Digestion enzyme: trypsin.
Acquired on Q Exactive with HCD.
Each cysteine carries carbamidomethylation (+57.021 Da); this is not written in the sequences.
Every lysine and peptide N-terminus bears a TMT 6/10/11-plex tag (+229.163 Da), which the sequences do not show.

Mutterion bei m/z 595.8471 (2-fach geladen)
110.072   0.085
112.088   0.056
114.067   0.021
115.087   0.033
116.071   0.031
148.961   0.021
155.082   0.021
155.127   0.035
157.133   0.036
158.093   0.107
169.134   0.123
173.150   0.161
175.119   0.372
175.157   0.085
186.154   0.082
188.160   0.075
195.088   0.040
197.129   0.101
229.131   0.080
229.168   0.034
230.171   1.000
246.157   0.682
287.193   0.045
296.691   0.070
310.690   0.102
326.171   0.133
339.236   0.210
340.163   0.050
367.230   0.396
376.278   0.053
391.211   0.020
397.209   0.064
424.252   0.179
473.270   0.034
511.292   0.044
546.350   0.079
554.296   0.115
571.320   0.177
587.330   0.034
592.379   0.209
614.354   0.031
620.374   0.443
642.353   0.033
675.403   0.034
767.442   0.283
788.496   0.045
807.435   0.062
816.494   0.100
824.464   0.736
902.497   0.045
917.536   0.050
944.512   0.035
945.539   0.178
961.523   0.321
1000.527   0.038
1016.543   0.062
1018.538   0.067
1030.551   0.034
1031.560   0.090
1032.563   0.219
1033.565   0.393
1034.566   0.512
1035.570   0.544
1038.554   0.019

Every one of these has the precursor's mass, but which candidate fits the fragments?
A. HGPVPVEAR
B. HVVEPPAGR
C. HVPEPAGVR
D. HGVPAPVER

Option A: HGPVPVEAR. b and y ions with a match: 12 for A, 3 for B, 3 for C and 8 for D.

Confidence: 0.99
Explained peaks: 110.07 immonium H, 112.09 immonium R-NH3, 155.08 int(GP), 158.09 y1-NH3, 169.13 int(PV-CO), 175.12 y1, 197.13 int(PV), 229.13 y2-NH3, 230.17 whole tag, 246.16 y2, 310.69 b4^2, 326.17 int(PVE), 339.24 a1, 367.23 b1, 397.21 int(PVEA), 424.25 b2, 473.27 b7^2, 554.30 y5-NH3, 571.32 y5, 587.33 parent-NH3^2, 592.38 a4, 620.37 b4, 767.44 y7, 788.50 a6, 807.44 y8-NH3, 816.49 b6, 824.46 y8, 945.54 b7